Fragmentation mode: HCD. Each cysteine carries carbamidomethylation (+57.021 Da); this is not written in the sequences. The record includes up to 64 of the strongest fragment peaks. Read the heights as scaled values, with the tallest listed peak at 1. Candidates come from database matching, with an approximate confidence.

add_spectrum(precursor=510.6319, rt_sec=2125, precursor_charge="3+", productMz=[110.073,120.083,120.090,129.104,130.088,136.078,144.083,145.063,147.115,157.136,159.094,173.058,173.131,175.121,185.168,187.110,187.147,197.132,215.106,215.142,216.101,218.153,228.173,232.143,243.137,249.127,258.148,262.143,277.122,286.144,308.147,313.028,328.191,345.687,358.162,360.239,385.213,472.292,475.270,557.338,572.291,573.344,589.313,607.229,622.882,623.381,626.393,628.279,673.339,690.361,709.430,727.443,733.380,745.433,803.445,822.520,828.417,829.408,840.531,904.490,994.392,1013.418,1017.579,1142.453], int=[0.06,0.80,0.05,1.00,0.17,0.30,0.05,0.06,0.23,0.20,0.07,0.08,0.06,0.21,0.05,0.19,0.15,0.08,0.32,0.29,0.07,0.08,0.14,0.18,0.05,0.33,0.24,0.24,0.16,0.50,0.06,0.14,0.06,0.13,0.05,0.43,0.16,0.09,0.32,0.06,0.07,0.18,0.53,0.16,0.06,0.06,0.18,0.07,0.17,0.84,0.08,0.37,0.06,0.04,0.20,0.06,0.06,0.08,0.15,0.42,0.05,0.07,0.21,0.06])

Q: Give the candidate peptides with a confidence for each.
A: (carb)-KVNKITITNDKGR - 0.85; or KVNK(carb)ITITNDKGR - 0.15
The peaks do not settle the modification site.

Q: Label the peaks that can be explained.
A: 175.121 = y1 | 232.143 = y2 | 345.687 = y6^2 | 360.239 = y3 | 385.213 = b3 | 475.270 = y4 | 572.291 = y5-NH3 | 573.344 = y10^2 | 589.313 = y5 | 626.393 = b5 | 673.339 = y6-NH3 | 690.361 = y6 | 709.430 = b6-H2O | 727.443 = b6 | 803.445 = y7 | 822.520 = b7-H2O | 840.531 = b7 | 904.490 = y8 | 1017.579 = y9

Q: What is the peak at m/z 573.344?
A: The annotation at m/z 573.344 is y10^2, which stands for the last 10 residues (KITITNDKGR), charge 2+.

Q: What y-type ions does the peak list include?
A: y1, y2, y3, y4, y5, y6, y7, y8, y9 and y10.

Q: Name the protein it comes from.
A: Heat shock 70 kDa protein 1-like (HSPA1L, P34931), residues 499 to 511.